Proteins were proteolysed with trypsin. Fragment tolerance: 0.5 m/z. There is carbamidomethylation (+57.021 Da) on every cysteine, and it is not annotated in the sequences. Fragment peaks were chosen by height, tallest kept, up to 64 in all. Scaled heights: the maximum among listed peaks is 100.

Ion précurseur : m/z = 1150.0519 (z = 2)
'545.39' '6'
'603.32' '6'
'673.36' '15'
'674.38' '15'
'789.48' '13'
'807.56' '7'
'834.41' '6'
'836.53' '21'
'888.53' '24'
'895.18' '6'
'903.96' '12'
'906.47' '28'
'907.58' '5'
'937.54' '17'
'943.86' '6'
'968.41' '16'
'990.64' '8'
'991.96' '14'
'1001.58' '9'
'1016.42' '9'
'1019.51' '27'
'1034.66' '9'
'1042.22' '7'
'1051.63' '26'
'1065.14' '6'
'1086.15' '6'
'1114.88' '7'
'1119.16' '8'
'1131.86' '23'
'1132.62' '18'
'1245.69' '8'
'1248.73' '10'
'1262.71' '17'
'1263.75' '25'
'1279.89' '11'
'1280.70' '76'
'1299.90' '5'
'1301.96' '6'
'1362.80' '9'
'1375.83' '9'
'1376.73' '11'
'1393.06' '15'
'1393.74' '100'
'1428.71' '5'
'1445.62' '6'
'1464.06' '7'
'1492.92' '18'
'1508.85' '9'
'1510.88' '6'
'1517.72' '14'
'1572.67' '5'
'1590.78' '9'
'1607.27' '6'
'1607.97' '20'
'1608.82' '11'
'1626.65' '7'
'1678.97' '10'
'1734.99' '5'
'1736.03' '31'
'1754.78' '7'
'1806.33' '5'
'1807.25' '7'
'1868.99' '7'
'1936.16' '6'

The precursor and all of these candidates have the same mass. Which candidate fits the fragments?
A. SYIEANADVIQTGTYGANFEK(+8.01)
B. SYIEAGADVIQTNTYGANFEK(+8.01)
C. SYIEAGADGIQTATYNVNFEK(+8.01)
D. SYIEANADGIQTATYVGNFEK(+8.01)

The answer is B, SYIEAGADVIQTNTYGANFEK(+8.01). Ion matches (b and y): 14 for A, 24 for B, 12 for C and 10 for D.

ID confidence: firm
Fragment annotation: y4 545.39; b6-H2O 603.32; y6 673.36; b8-H2O 789.48; b8 807.56; y7 836.53; b9-H2O 888.53; y17-H2O^2 895.18; y17^2 903.96; b9 906.47; b9+i 907.58; y8 937.54; y18^2 968.41; b10-H2O 1001.58; b10 1019.51; y9-NH3 1034.66; y9 1051.63; b12 1248.73; y11-H2O 1262.71; y11-NH3 1263.75; y11 1280.70; b13 1362.80; y12-H2O 1375.83; y12-NH3 1376.73; y12 1393.74; y13 1492.92; y14-NH3 1590.78; y14 1607.97; y15 1678.97; y16 1736.03; b17 1754.78; b18 1868.99; y18 1936.16